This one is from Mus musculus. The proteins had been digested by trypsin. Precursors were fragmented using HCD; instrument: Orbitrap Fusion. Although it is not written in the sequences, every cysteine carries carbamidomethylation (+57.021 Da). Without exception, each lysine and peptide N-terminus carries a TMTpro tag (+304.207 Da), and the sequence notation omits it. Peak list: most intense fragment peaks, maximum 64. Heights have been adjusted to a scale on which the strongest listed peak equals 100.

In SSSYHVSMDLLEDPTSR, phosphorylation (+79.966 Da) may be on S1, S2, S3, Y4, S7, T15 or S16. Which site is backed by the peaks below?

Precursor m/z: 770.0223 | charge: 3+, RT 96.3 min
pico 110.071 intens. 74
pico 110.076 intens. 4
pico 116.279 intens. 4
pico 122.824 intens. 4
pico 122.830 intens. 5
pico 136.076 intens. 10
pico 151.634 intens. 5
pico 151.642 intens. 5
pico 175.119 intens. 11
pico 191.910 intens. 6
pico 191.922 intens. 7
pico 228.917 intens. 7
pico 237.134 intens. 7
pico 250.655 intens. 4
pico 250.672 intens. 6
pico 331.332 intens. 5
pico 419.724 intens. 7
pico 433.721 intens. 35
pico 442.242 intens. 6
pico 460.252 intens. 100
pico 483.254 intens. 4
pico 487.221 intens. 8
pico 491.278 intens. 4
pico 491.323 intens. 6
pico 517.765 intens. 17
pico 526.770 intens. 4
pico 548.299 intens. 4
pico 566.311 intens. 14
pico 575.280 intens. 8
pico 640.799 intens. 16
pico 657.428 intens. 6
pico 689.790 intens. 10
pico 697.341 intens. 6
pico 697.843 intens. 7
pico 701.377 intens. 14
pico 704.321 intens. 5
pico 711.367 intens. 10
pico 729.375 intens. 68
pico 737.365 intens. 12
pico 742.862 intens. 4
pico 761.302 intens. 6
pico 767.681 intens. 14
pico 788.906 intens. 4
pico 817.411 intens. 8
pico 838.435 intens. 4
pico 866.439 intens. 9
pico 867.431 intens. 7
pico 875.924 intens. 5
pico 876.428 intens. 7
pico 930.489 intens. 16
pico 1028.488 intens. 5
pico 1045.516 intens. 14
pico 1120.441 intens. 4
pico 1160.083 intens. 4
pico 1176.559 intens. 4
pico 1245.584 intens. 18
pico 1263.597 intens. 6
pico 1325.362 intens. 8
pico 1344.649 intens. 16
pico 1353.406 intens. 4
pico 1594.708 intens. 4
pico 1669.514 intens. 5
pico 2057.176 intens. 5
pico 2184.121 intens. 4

When tested against b5++ at 433.721, b4 at 729.375 and b5 at 866.439, the placement at S7 holds and the placement at Y4 does not. Looking at b5++ at 433.721, b3 at 566.311 and b4 at 729.375, the match is with S7, not with S3. The fragment evidence, b5++ at 433.721, b3 at 566.311 and b4 at 729.375, agrees with S7 but not with S2. S7 is the modified position, so the peptide reads SSSYHVS[Phospho]MDLLEDPTSR.

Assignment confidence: 0.99
Peak labels:
immonium H: 110.071
immonium Y: 136.076
y1: 175.119
internal HV: 237.134
b5++: 433.721
y4-H2O: 442.242
y4: 460.252
b6++: 483.254
b7-H3PO4++: 517.765
b3-H2O: 548.299
b3: 566.311
y5: 575.280
b9-H3PO4++: 640.799
b9++: 689.790
b10-H3PO4++: 697.341
b10-H3PO4++ 13C: 697.843
a4: 701.377
y6: 704.321
b4-H2O: 711.367
b4: 729.375
precursor-H3PO4+++: 737.365
y7: 817.411
a5: 838.435
b5: 866.439
b13-H3PO4++: 875.924
b13-H3PO4++ 13C: 876.428
y8: 930.489
y9-NH3: 1028.488
y9: 1045.516
y10: 1176.559
y11-H3PO4: 1245.584
y12-H3PO4: 1344.649